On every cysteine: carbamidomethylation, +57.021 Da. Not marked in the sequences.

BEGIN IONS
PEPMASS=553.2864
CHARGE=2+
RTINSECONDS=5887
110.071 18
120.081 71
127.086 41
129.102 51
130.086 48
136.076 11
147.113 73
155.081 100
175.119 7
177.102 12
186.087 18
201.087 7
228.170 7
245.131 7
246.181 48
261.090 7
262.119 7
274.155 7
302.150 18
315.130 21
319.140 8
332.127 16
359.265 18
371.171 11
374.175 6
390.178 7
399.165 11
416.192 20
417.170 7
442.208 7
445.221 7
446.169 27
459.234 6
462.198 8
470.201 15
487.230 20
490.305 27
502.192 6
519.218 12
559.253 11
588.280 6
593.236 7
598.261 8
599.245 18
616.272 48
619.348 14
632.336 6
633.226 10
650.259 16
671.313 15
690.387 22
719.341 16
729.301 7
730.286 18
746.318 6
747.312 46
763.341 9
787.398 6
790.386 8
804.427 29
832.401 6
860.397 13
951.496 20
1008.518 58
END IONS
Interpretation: PGFNAEMIVK
Probability: 99%
Mods: none
Molecular formula: C50H80N12O14S
Error: -5.0 ppm
Cleavages seen: 9 of 9
From protein: Peptidyl-prolyl cis-trans isomerase FKBP9 (Fkbp9, Q9Z247)
Specificity: one end was not made by the enzyme
Stretches of unproven order: none
Matched peaks: 147.11 = y1 | 246.18 = y2 | 359.27 = y3 | 490.31 = y4 | 619.35 = y5 | 690.39 = y6 | 804.43 = y7 | 951.50 = y8 | 1008.52 = y9 | 155.08 = b2 | 302.15 = b3 | 416.19 = b4 | 487.23 = b5 | 616.27 = b6 | 747.31 = b7 | 860.40 = b8 | 129.10 = y1-H2O | 130.09 = y1-NH3 | 228.17 = y2-H2O | 787.40 = y7-NH3 | 399.17 = b4-NH3 | 470.20 = b5-NH3 | 598.26 = b6-H2O | 599.25 = b6-NH3 | 729.30 = b7-H2O | 730.29 = b7-NH3 | 127.09 = a2 | 274.16 = a3 | 459.23 = a5 | 588.28 = a6 | 832.40 = a8 | 186.09 = NA internal | 201.09 = AE internal | 245.13 = MI internal | 261.09 = EM internal | 262.12 = FN internal | 315.13 = NAE internal | 319.14 = GFN internal | 332.13 = AEM internal | 374.18 = EMI internal | 390.18 = GFNA internal | 446.17 = NAEM internal | 462.20 = FNAE internal | 120.08 = imm F

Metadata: The sample originates from Mus musculus. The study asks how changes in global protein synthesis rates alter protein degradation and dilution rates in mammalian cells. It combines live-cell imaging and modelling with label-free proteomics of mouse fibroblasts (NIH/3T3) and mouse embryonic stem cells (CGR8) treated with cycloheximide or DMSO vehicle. Proteolysis was carried out with trypsin. The measurements used Orbitrap Exploris 480 as the mass spectrometer and HCD for fragmentation.